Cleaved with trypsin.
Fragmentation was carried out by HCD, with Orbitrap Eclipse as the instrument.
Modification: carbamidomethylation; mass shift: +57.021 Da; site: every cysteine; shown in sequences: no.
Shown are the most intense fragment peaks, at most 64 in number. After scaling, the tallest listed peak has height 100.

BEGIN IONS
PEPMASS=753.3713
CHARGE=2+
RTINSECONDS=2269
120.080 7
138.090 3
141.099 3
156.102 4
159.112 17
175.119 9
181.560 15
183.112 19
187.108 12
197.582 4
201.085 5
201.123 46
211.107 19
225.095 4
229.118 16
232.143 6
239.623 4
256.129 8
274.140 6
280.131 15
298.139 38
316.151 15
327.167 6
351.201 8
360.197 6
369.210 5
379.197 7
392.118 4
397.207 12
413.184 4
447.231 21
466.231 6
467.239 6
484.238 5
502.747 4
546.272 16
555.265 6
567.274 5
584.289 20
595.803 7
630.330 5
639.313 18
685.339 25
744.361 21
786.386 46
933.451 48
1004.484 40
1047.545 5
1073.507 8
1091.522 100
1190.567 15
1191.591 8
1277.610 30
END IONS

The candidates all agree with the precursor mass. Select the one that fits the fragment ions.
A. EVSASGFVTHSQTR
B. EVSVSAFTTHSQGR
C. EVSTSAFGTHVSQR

Choice B, EVSVSAFTTHSQGR.

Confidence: 99%
Annotation: {"120.08": "immonium F", "159.11": "internal VS-CO", "175.12": "y1", "187.11": "internal VS", "201.12": "a2", "211.11": "b2-H2O", "229.12": "b2", "232.14": "y2", "256.13": "internal SVS-H2O", "274.14": "internal SVS", "298.14": "b3-H2O", "316.15": "b3", "360.20": "y3", "397.21": "b4-H2O", "447.23": "y4", "484.24": "b5-H2O", "502.75": "y9(2+)", "546.27": "y10(2+)", "584.29": "y5", "595.80": "y11(2+)", "639.31": "y12(2+)", "685.34": "y6", "744.36": "parent-H2O(2+)", "786.39": "y7", "933.45": "y8", "1004.48": "y9", "1073.51": "y10-H2O", "1091.52": "y10", "1277.61": "y12"}